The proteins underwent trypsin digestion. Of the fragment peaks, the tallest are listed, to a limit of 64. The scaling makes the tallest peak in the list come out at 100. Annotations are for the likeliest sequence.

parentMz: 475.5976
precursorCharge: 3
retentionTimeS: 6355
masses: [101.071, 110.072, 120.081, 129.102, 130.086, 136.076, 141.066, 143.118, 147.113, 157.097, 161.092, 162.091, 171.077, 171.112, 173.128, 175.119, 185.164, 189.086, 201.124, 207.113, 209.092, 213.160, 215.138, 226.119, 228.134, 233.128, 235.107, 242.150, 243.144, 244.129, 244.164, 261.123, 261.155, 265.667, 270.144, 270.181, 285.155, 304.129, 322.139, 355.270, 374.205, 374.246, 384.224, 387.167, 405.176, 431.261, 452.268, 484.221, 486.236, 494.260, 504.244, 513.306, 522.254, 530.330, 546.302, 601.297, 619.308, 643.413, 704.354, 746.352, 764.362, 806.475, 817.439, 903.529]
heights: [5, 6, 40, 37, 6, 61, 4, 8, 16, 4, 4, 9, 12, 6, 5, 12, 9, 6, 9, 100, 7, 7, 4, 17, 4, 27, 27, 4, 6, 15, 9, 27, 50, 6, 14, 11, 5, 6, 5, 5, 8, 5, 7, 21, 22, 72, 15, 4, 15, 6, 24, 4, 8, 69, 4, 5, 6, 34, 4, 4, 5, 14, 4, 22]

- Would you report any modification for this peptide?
  No, none to report.

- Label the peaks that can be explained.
  147.113 -> y1, 261.155 -> y2, 431.261 -> y4, 530.330 -> y5, 265.667 -> y5++, 643.413 -> y6, 806.475 -> y7, 903.529 -> y8, 452.268 -> y8++, 235.107 -> b2, 322.139 -> b3, 522.254 -> b5, 619.308 -> b6, 129.102 -> y1-H2O, 130.086 -> y1-NH3, 243.144 -> y2-H2O, 244.129 -> y2-NH3, 513.306 -> y5-NH3, 304.129 -> b3-H2O, 405.176 -> b4-H2O, 504.244 -> b5-H2O, 601.297 -> b6-H2O, 764.362 -> b7-H2O, 207.113 -> a2, 494.260 -> a5, 143.118 -> int GI-CO, 157.097 -> int VG, 161.092 -> int ST-CO, 171.077 -> int ST-H2O, 171.112 -> int GI, 173.128 -> int TV-CO, 185.164 -> int IV-CO, 189.086 -> int ST, 201.124 -> int TV, 213.160 -> int IV, 228.134 -> int IN, 233.128 -> int PY-CO, 261.123 -> int PY, 270.181 -> int IVG, 285.155 -> int GIN, 374.205 -> int PYI, 384.224 -> int VGIN, 120.081 -> Imm-F, 136.076 -> Imm-Y

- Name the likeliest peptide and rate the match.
  SFSTVPYIVGINK
Assignment confidence: very high

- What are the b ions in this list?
  b2, b3, b5 and b6.

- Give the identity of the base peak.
  m/z 207.113 corresponds to a2, i.e. the first 2 residues (SF), charge 1+, minus CO.